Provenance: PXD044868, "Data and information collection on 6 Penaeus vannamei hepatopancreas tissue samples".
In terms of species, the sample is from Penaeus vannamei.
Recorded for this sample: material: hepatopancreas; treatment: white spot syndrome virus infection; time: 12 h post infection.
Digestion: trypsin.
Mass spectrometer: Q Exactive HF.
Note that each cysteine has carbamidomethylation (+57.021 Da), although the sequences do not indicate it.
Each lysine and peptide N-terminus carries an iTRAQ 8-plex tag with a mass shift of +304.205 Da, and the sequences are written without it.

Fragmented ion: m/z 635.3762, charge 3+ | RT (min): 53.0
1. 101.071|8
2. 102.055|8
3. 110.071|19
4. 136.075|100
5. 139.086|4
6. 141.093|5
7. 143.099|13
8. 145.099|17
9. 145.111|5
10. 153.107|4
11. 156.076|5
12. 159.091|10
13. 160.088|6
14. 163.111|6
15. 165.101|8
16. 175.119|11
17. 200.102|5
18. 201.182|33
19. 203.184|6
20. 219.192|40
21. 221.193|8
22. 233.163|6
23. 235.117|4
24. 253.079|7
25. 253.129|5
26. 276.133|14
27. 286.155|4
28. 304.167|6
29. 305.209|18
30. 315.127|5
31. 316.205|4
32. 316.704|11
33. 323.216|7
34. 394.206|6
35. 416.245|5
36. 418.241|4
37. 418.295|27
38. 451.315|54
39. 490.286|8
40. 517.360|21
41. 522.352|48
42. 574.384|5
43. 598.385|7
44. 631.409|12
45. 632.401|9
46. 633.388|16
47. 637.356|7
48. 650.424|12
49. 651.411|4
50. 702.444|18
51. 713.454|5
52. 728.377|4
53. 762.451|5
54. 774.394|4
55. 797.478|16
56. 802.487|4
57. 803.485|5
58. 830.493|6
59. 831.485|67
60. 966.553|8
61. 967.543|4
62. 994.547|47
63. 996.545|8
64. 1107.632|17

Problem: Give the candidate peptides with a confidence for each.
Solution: LVGGAEYLFQAK [0.99]

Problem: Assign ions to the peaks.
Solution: {"101.071": "immonium Q", "102.055": "immonium E", "136.075": "immonium Y", "200.102": "internal-QA", "276.133": "internal-FQ", "305.209": "intact tag", "315.127": "internal-GGAE", "418.295": "b1", "451.315": "y1", "517.360": "b2", "522.352": "y2", "574.384": "b3", "631.409": "b4", "632.401": "y3-H2O", "633.388": "y3-NH3", "637.356": "y8++", "702.444": "b5", "797.478": "y4", "803.485": "a6", "831.485": "b6", "966.553": "a7", "994.547": "b7", "1107.632": "b8"}

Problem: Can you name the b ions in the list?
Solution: b1, b2, b3, b4, b5, b6, b7 and b8.

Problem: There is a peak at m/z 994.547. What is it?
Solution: Ion b7 is the peak at m/z 994.547: the first 7 residues (LVGGAEY), charge 1+.

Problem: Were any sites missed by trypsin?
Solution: None present.

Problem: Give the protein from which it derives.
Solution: Spectrin beta chain (C7M84_024728, A0A423U089), residues 2401 to 2412.